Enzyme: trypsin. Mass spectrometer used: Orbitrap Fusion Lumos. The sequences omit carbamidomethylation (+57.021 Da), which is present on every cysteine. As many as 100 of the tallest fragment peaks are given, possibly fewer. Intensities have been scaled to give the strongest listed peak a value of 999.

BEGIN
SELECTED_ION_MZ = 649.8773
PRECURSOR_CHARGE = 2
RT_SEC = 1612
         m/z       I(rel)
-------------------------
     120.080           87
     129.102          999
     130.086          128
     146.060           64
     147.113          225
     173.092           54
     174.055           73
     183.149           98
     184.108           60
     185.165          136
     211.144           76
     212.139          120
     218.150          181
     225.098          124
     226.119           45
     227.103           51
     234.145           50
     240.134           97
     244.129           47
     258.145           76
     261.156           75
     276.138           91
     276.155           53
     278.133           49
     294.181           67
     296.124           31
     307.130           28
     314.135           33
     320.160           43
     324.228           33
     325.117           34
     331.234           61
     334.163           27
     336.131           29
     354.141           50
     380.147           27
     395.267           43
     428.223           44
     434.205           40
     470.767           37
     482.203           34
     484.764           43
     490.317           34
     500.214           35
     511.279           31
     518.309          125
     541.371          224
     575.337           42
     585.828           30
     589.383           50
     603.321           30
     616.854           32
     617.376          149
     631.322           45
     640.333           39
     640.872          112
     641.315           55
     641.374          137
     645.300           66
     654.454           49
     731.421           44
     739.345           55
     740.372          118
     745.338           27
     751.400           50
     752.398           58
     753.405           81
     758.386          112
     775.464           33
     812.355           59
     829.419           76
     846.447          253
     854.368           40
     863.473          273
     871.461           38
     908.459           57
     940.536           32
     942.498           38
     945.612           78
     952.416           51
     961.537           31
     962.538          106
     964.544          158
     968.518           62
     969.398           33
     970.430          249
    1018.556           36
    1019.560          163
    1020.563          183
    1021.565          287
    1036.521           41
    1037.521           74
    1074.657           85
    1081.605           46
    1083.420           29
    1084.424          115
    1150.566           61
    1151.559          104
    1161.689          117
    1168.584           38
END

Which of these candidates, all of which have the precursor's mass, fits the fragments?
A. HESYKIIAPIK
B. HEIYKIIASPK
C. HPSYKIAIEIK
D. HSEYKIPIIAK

The answer is D. Matched b and y ions: 10 for A, 2 for B, 2 for C and 16 for D.

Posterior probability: 0.99
Interpreted peaks: y1 147.113; y2 218.150; y3 331.234; y5 541.371; y6 654.454; y8 945.612; y9 1074.657; y10 1161.689; b2 225.098; b3 354.141; b5 645.300; b6 758.386; b7^2 428.223; b8 968.518; b8^2 484.764; b9 1081.605; y1-H2O 129.102; y1-NH3 130.086; b3-H2O 336.131; b6-H2O 740.372; parent-H2O^2 640.872; int(IPI) 324.228; int(SEY) 380.147; int(PIIA) 395.267; parent-H2O^2 M+1 641.374